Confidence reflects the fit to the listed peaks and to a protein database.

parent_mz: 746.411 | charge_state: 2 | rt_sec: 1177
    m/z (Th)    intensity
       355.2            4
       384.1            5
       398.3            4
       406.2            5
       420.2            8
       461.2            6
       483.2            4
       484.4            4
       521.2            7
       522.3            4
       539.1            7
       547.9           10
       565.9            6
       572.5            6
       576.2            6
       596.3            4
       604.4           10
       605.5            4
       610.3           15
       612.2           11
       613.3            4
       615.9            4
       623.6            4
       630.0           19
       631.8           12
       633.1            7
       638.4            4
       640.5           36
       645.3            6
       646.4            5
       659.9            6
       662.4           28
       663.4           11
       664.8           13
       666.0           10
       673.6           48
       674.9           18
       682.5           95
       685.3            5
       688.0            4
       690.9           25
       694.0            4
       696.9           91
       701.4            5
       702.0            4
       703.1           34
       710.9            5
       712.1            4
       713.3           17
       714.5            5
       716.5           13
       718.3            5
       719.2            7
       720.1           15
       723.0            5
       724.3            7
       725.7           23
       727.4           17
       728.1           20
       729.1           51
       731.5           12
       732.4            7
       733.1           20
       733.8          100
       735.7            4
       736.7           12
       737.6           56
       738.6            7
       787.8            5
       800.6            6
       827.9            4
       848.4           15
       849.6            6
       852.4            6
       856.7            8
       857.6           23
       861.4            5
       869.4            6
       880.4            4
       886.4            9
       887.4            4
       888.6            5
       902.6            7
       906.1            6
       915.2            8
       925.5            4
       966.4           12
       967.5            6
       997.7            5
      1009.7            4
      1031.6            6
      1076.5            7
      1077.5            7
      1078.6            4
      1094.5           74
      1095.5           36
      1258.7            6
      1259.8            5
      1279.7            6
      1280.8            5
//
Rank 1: VLGKPKQEELNSK, carrying a sodium ion in place of a proton (+21.982 Da) at an undetermined site
ID confidence: very likely, 90%
From protein: Myosin light chain 3 (Myl3, P09542)
Location: 104-116
Taxon: Mus musculus
Precursor neutral mass: 1490.807 Da
What each peak is: y12++ = 696.9; y9 = 1094.5; parent-H2O++ = 737.6; b12++ = 673.6; y11++ = 640.5; y9 isotope = 1095.5; b11++ = 630.0; y10++ = 612.2; y9++ = 547.9; y6-NH3 = 724.3; y9-NH3 = 1077.5; b8 = 902.6; y9-H2O = 1076.5; b9 = 1031.6; y4 = 461.2; b11 = 1258.7; y7 = 869.4; y11 = 1279.7; y7-NH3 = 852.4; y11 isotope = 1280.8; b11 isotope = 1259.8; y9-NH3 isotope = 1078.6; b4 = 398.3

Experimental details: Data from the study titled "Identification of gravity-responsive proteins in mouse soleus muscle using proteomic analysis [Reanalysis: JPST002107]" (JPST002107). Organism of origin: Mus musculus. The sample: strain: C57BL/6J; material: soleus muscle; treatment: hypergravity. The proteins were cleaved with trypsin. Spectra were acquired on LTQ Orbitrap Elite. Fragments were measured at unit resolution, so match them within 0.5 m/z.